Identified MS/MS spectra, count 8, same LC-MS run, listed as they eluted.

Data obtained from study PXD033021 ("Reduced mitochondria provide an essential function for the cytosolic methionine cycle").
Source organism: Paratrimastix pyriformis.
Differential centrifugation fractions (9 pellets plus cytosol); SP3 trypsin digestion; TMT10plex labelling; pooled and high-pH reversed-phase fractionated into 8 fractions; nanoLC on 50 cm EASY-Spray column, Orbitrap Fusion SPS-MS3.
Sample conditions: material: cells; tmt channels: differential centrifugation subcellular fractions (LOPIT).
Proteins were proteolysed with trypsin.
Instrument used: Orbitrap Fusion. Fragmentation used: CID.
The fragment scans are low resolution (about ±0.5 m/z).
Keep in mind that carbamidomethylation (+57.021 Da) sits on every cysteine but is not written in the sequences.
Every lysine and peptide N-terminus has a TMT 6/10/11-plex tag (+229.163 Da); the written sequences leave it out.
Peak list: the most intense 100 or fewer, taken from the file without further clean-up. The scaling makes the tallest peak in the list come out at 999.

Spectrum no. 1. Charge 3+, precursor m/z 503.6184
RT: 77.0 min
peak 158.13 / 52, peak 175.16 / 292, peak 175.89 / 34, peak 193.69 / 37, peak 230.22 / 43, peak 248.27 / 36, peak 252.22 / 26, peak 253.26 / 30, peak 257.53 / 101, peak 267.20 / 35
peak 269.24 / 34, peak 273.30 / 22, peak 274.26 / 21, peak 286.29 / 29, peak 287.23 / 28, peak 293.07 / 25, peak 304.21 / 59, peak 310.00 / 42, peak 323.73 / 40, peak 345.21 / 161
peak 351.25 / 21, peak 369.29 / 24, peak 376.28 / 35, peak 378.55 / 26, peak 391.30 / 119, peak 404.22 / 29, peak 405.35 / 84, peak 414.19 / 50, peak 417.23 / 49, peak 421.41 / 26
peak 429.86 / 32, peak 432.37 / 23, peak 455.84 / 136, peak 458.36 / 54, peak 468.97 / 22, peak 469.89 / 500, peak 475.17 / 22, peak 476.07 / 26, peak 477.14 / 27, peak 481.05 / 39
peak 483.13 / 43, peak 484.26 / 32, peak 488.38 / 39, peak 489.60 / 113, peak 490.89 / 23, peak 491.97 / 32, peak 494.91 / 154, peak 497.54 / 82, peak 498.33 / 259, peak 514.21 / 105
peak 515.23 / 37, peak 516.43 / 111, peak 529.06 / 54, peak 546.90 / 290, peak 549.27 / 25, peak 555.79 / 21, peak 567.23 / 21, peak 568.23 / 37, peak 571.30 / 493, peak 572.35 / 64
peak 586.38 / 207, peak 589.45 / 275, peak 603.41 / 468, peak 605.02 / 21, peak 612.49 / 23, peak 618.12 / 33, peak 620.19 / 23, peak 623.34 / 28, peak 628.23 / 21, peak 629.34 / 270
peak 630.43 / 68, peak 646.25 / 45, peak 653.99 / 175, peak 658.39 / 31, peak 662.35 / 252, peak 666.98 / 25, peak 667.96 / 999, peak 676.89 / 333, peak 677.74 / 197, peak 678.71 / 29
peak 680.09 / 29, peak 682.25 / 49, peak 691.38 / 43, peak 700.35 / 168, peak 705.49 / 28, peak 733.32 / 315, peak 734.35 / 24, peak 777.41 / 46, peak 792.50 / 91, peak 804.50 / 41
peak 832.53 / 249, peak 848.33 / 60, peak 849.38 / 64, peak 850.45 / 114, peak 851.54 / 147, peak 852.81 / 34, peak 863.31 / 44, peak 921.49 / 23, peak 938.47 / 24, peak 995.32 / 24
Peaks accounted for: b9++ at 667.96, b5++ at 469.89, y5 at 571.30, b8++ at 603.41, y1 at 175.16, b7++ at 546.90, b3-NH3 at 629.34, b6++ at 498.33, y6 at 700.35, b2-NH3 at 516.43, y4 at 514.21, b4-NH3 at 792.50, b4++ at 405.35, b3-NH3 iso1 at 630.43, y5 iso1 at 572.35, y2 at 304.21, y3 at 417.23, b5 at 938.47
First choice: RFLYEGPIER [99%]
Error: -1.1 ppm; Share of listed intensity explained: 45%; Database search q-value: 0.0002

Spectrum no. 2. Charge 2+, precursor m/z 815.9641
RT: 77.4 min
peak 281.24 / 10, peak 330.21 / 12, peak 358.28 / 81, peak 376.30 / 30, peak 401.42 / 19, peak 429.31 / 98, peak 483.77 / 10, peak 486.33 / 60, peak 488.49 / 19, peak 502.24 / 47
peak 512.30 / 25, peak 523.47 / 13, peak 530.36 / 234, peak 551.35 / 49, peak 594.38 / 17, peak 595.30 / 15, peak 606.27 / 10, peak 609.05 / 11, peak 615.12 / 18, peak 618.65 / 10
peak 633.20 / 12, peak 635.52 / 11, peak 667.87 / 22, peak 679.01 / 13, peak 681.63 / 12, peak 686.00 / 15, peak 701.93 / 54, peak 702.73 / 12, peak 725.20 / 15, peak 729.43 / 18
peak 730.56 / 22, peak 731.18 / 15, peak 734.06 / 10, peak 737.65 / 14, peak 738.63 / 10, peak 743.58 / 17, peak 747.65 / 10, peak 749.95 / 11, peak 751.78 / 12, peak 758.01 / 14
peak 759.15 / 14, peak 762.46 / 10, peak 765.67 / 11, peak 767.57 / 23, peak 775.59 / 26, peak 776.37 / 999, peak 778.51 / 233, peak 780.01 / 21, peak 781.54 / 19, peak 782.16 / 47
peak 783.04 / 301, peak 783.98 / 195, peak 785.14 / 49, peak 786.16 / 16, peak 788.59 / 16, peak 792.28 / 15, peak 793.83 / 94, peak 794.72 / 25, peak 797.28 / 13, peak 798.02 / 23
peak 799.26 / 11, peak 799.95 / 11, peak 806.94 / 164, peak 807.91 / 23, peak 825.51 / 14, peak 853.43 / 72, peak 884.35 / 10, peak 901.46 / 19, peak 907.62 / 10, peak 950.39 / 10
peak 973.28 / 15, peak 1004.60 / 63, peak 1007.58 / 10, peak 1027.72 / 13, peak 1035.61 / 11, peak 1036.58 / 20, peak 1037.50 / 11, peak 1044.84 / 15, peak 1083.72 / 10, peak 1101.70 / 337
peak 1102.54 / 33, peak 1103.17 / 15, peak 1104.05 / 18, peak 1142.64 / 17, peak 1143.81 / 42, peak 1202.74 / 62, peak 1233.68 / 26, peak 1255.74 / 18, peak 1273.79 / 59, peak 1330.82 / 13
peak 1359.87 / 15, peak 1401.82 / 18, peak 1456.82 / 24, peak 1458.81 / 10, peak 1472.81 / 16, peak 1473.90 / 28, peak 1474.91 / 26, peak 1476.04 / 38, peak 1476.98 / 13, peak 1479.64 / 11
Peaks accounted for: y8 at 1101.70, b3 at 530.36, y5 at 778.51, p-H2O++ at 806.94, b2 at 429.31, b1 at 358.28, b6 at 853.43, y7 at 1004.60, y9 at 1202.74, y10 at 1273.79, y8++ at 551.35, y8 iso1 at 1102.54, y1 at 376.30, b3-H2O at 512.30
First choice: QATPPEPGTFK [99%]
Error: +0.3 ppm; Share of listed intensity explained: 33%; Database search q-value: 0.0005

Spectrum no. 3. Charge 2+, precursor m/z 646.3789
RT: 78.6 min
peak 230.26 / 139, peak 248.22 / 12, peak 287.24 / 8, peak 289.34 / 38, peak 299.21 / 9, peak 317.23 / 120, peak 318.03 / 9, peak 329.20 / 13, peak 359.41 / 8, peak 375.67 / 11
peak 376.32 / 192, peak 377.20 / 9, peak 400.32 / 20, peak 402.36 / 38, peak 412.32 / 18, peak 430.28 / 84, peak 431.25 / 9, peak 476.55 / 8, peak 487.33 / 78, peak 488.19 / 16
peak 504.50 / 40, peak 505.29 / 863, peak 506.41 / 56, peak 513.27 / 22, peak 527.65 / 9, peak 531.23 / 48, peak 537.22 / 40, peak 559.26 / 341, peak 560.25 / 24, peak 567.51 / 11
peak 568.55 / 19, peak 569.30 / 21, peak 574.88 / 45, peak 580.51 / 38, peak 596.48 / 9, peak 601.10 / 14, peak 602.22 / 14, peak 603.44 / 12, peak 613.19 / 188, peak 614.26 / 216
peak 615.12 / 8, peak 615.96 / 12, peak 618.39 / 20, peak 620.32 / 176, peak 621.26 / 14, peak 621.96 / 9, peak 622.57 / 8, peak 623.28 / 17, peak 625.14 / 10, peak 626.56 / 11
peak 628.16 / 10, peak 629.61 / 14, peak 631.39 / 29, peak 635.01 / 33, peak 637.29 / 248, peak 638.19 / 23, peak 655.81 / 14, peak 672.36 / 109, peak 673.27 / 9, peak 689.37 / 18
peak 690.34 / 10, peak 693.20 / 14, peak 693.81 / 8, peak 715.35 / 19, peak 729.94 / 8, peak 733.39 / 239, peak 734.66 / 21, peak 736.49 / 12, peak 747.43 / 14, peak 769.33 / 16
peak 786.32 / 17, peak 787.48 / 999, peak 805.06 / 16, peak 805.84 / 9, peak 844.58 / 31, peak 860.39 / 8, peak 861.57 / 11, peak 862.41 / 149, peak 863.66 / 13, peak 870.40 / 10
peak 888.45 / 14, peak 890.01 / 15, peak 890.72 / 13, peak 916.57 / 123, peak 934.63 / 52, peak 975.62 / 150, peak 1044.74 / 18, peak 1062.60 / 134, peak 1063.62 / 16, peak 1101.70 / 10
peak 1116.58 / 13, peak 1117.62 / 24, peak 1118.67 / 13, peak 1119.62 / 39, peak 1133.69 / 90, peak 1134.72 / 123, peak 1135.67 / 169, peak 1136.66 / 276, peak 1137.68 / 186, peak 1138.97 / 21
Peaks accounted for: b5 at 787.48, y2 at 505.29, b3 at 559.26, p-H2O++ at 637.29, y4 at 733.39, y1 at 376.32, y3 at 620.32, y6 at 975.62, y5 at 862.41, b6 at 916.57, b1 at 317.23, b4 at 672.36, b2 at 430.28, y2-H2O at 487.33, y2 iso1 at 506.41, a3 at 531.23, a2 at 402.36, y5-H2O at 844.58, b3 iso1 at 560.25, y2-H2O iso1 at 488.19, y3 iso1 at 621.26, b4 iso1 at 673.27, b2 iso1 at 431.25, y1 iso1 at 377.20
First choice: SLEIDEK [99%]
Error: -0.3 ppm; Share of listed intensity explained: 61%; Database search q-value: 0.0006

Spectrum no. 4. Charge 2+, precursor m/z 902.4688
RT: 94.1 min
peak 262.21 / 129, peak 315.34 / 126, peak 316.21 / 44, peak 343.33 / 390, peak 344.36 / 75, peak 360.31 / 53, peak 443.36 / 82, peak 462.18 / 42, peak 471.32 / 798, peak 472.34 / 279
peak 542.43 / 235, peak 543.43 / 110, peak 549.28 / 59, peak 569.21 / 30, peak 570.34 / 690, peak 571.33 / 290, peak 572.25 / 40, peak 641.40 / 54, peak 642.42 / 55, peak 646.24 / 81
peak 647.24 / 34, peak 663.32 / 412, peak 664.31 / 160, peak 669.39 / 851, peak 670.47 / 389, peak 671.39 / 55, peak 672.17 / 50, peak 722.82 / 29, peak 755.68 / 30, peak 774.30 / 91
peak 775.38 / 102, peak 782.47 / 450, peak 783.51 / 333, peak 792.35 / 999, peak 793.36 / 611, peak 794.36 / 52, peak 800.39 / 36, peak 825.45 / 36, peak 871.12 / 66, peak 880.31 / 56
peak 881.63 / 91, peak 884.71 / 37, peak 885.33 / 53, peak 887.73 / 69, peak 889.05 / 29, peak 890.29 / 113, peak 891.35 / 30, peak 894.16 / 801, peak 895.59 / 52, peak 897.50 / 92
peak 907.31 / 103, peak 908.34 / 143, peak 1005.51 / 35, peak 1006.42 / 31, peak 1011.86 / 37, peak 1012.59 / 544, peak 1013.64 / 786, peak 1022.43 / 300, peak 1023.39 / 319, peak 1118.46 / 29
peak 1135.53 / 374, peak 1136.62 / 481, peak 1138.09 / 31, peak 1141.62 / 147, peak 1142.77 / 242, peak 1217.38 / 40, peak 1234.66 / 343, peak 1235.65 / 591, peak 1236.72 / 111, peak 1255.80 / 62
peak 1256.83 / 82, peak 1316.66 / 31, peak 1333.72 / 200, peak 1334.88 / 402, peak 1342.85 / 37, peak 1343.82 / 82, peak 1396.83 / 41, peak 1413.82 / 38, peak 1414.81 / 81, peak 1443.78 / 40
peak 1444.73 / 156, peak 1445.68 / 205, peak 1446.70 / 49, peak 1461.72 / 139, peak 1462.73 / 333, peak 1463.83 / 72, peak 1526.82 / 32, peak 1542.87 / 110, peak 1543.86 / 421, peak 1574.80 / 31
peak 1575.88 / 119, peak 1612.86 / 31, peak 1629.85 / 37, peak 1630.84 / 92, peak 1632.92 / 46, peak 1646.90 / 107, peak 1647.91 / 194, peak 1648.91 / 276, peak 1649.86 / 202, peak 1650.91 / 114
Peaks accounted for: y7 at 792.35, b4 at 669.39, b2 at 471.32, b3 at 570.34, y7 iso1 at 793.36, b7 at 1012.59, b5 at 782.47, y6 at 663.32, b1 at 343.33, b4 iso1 at 670.47, y10 at 1135.53, y11 at 1234.66, y9 at 1022.43, b3 iso1 at 571.33, b2 iso1 at 472.34, a3 at 542.43, y12 at 1333.72, y6 iso1 at 664.31, y13-NH3 at 1444.73, b8 at 1141.62, y13 at 1461.72, y2 at 262.21, a1 at 315.34, y8-NH3 at 890.29, b12 at 1542.87, y8 at 907.31, y7-NH3 at 775.38, b6 at 897.50, y7-H2O at 774.30, a2 at 443.36, y6-NH3 at 646.24, b9 at 1255.80, y5 at 549.28, a4 at 641.40, y4 at 462.18, b11-NH3 at 1396.83, y13-H2O at 1443.78, b11 at 1413.82, b10 at 1342.85, b13 at 1629.85, y6-NH3 iso1 at 647.24, y12-NH3 at 1316.66, b13-NH3 at 1612.86, y8-NH3 iso1 at 891.35, y10-NH3 at 1118.46
First choice: LQVVIDDENSAESR [99%]
Error: +1.0 ppm; Share of listed intensity explained: 56%; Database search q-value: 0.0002

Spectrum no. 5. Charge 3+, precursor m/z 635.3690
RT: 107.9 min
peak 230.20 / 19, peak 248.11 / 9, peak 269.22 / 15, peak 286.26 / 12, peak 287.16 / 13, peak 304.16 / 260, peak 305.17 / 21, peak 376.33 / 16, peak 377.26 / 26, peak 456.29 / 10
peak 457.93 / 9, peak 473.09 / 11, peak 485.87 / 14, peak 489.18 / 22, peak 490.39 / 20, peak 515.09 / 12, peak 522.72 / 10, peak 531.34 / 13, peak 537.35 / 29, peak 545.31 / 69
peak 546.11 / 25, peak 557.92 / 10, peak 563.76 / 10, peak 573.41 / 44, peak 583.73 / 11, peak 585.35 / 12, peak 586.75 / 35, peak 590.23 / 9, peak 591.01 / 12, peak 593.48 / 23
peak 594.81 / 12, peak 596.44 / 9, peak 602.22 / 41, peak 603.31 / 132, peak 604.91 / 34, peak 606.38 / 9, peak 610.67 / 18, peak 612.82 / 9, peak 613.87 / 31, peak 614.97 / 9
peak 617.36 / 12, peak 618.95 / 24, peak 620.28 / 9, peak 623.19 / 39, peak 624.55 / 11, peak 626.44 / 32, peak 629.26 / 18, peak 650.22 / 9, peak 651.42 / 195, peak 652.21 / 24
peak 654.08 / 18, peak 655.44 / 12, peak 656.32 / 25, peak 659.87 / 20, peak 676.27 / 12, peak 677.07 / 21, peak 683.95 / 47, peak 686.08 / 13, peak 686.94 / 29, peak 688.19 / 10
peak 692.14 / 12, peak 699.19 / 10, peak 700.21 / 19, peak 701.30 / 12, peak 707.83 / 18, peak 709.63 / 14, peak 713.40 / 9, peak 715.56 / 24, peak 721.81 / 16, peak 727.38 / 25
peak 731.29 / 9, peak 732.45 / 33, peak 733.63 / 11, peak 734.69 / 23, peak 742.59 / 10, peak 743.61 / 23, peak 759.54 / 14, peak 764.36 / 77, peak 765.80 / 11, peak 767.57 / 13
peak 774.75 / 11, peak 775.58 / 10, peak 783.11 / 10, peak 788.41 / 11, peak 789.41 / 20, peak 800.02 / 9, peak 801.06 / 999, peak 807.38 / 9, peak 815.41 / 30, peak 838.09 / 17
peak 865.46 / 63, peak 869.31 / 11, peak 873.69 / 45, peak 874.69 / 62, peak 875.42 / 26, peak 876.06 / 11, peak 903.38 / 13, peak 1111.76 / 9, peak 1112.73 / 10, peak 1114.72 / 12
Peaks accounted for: b10++ at 801.06, y2 at 304.16, b7++ or y9++ at 651.42, y5 at 603.31, y11++ at 764.36, b5++ at 545.31, b11++ at 865.46, y8++ at 586.75, b4 at 732.45, y7 at 815.41, b8++ at 686.94, b1 at 377.26, b9++ at 743.61, b4 iso1 at 733.63
First choice: FLLEKPDALDER [99%]
Error: +1.6 ppm; Share of listed intensity explained: 57%; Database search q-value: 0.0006

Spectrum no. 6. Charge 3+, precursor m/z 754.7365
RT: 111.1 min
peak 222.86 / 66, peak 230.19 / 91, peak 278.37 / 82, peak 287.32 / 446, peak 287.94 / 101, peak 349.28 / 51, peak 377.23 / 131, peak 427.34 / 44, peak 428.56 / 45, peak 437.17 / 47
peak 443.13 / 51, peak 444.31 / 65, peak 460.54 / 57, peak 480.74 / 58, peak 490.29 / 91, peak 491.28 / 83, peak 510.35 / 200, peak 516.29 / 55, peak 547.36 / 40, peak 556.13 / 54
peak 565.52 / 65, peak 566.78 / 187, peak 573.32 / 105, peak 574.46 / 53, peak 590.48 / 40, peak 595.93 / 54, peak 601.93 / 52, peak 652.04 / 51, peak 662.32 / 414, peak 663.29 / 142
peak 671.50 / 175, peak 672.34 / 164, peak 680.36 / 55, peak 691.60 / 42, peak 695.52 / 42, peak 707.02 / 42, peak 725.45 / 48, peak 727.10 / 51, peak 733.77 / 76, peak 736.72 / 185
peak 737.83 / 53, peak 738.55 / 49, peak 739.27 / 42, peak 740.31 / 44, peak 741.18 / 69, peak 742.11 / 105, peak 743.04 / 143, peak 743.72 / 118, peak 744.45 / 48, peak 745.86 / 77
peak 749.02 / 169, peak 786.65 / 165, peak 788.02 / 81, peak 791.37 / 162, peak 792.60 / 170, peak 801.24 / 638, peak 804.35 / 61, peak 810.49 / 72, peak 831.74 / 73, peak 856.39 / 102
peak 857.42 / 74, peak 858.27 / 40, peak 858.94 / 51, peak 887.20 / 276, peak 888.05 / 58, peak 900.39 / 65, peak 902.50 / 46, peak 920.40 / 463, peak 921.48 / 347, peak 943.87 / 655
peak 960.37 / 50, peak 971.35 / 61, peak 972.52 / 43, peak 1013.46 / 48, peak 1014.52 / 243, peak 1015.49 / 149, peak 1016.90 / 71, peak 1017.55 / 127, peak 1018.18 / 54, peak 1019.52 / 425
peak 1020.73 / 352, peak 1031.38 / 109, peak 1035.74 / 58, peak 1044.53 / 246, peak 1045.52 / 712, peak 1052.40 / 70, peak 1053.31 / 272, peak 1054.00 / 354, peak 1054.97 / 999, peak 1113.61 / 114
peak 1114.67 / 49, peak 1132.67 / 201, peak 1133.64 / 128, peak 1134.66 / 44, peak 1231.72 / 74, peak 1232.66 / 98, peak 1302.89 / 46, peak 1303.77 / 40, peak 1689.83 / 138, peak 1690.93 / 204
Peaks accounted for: y17++ at 943.87, y14++ at 801.24, b6 at 920.40, y4++ at 287.32, b7 at 1019.52, b4 at 662.32, b6 iso1 at 921.48, y16++ at 887.20, b17++ at 1044.53, y9-NH3 at 1014.52, b8 at 1132.67, b7++ at 510.35, b8++ or y15-H2O+++ at 566.78, y13++ at 736.72, p-H2O+++ at 749.02, b5 at 791.37, y9-NH3 iso1 at 1015.49, b4 iso1 at 663.29, b14 at 1689.83, b1 at 377.23, b8 iso1 at 1133.64, y10-NH3 at 1113.61, y9 at 1031.38, y4 at 573.32, y7-NH3 at 856.39, b2 at 490.29, b13++ at 788.02, b9 at 1231.72, y3++ at 222.86, y3 at 444.31, y8++ at 480.74, y9++ at 516.29, y4 iso1 at 574.46, a1 at 349.28, b10++ at 652.04, y8 at 960.37, y9-H2O at 1013.46, y7++ at 437.17, b10 at 1302.89, b6-H2O at 902.50, y3-NH3 at 427.34, b11++ at 695.52, b10 iso1 at 1303.77, b3 at 547.36
First choice: FIGDEEVLVASNADELRR [99%]
Error: +1.0 ppm; Share of listed intensity explained: 53%; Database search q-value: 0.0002

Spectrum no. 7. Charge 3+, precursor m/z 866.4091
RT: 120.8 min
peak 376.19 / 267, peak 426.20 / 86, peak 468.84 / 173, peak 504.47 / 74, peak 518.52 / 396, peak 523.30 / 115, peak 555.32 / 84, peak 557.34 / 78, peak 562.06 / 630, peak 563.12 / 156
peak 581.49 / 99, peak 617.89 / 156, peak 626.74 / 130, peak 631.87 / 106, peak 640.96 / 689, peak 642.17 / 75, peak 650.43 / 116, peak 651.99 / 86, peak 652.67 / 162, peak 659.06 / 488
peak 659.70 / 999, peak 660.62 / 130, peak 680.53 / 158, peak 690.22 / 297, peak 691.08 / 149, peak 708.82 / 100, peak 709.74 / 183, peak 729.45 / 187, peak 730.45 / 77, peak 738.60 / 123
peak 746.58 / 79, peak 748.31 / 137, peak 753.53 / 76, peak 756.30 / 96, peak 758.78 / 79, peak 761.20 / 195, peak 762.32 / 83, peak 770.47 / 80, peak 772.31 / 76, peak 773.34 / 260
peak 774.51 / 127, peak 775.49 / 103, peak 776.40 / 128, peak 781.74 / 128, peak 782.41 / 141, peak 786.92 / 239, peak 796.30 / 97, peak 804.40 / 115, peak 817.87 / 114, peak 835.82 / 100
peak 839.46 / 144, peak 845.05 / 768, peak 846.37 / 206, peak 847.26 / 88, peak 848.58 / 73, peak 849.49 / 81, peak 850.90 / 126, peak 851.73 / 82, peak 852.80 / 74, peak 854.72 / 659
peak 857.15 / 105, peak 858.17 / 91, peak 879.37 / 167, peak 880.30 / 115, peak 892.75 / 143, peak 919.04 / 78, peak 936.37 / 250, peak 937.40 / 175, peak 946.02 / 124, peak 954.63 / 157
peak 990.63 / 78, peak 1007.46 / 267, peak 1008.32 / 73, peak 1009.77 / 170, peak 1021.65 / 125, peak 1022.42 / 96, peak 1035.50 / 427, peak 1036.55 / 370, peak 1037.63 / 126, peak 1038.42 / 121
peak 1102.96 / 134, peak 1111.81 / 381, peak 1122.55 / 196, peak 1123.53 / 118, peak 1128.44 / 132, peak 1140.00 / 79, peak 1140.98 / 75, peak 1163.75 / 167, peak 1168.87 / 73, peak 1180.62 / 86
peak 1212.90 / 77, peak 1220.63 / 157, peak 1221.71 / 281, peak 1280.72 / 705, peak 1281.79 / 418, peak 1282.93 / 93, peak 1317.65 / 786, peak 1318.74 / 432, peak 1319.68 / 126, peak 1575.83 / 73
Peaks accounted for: y13++ at 659.70, y13 at 1317.65, b11 at 1280.72, b11++ at 640.96, y5 or b9++ at 562.06, y13 iso1 at 1318.74, b8 at 1035.50, b11 iso1 at 1281.79, b8++ at 518.52, b20++ at 1111.81, y6 at 690.22, y4 at 376.19, y9 at 1007.46, b7 at 936.37, b9 at 1122.55, y7 at 761.20, y14++ at 709.74, b7 iso1 at 937.40, b6 at 879.37, b12-H2O++ at 680.53, y12 at 1220.63, b18++ at 954.63, y6 iso1 at 691.08, b5 at 748.31, y16++ at 781.74, y15++ at 738.60, b9 iso1 at 1123.53, b6 iso1 at 880.30, y7 iso1 at 762.32, b21++ at 1140.00, b14++ at 746.58, b17++ at 919.04, y9++ at 504.47, y9 iso1 at 1008.32, b22++ at 1168.87
First choice: GEQGFMGVSGTPGGVDMAQWGGSR [99%]
Error: +2.0 ppm; Share of listed intensity explained: 50%; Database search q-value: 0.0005

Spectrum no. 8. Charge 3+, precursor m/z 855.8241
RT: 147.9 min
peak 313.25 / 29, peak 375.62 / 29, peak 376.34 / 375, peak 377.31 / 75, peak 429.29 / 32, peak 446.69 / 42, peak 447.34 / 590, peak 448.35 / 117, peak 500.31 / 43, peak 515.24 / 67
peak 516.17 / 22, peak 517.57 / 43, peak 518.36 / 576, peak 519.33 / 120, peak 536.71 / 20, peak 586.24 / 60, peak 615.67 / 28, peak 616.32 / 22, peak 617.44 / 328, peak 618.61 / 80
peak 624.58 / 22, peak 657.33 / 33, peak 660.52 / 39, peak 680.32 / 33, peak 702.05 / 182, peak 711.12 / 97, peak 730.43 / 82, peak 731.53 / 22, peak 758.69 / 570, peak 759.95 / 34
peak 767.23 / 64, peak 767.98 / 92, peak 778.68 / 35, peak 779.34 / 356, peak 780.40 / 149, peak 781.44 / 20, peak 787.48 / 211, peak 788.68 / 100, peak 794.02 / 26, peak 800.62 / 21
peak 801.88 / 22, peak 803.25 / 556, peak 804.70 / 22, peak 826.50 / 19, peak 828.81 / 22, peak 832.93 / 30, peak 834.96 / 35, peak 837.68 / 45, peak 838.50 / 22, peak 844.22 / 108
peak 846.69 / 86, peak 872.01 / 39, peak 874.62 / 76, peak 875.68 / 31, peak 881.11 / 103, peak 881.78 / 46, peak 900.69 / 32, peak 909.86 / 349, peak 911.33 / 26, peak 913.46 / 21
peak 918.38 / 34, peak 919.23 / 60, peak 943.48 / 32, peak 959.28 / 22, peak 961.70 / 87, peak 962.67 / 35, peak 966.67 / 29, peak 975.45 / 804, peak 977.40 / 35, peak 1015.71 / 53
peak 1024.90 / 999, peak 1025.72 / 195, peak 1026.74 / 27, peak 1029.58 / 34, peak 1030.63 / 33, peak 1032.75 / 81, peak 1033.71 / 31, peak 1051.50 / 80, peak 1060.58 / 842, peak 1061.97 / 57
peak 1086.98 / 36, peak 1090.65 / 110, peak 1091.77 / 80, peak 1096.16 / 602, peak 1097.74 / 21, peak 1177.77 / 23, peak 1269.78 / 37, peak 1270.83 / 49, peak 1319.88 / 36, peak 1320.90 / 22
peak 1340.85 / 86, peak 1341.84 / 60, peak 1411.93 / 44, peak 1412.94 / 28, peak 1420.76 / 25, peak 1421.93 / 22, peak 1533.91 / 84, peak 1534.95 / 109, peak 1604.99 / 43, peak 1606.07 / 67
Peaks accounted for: b19++ at 1024.90, b18++ at 975.45, y2 at 447.34, y3 at 518.36, b13-H2O++ at 758.69, b14++ at 803.25, y1 at 376.34, b5 at 779.34, y4 at 617.44, y6 at 787.48, b12-H2O++ at 702.05, b5 iso1 at 780.40, y3 iso1 at 519.33, y2 iso1 at 448.35, b8 at 1090.65, b16-H2O++ at 881.11, b12++ at 711.12, y8 at 961.70, b15++ at 846.69, b13 at 1533.91, y5 at 730.43, y9 at 1032.75, b8 iso1 at 1091.77, y4 iso1 at 618.61, y7 at 874.62, b14 at 1604.99, b11++ at 660.52, y8 iso1 at 962.67, b4 at 680.32, y2-H2O at 429.29, y7 iso1 at 875.68, y9 iso1 at 1033.71, b12 at 1420.76, b9 at 1177.77, y5 iso1 at 731.53, b12 iso1 at 1421.93
First choice: FDSTVPTISAATLASSGLVAAK [99%]
Error: +1.5 ppm; Share of listed intensity explained: 62%; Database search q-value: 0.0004